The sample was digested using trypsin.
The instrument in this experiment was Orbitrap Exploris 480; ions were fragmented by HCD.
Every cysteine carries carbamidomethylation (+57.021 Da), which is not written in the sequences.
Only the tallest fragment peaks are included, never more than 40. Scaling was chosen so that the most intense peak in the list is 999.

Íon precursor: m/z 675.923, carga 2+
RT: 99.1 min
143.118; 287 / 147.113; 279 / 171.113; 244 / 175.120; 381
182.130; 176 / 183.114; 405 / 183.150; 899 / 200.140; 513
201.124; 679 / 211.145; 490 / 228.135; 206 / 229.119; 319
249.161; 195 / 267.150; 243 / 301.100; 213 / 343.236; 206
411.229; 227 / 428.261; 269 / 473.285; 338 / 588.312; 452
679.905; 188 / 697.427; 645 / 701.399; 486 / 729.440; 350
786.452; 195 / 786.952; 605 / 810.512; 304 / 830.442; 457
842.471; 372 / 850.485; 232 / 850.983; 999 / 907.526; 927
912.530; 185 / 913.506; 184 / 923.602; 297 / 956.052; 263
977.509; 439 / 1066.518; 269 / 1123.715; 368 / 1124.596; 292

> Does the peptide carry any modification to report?
No, none.

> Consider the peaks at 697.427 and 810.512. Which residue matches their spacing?
That is a gap of 113.085, so it matches leucine or isoleucine (L/I) (residue mass 113.084).

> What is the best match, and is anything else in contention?
#1 QVTVILPIGSPVK [99%]

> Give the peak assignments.
y1 147.113 | a2 200.140 | b2 228.135 | y3 343.236 | b4-NH3 411.229 | y7 697.427 | y8 810.512 | y9 923.602 | y11 1123.715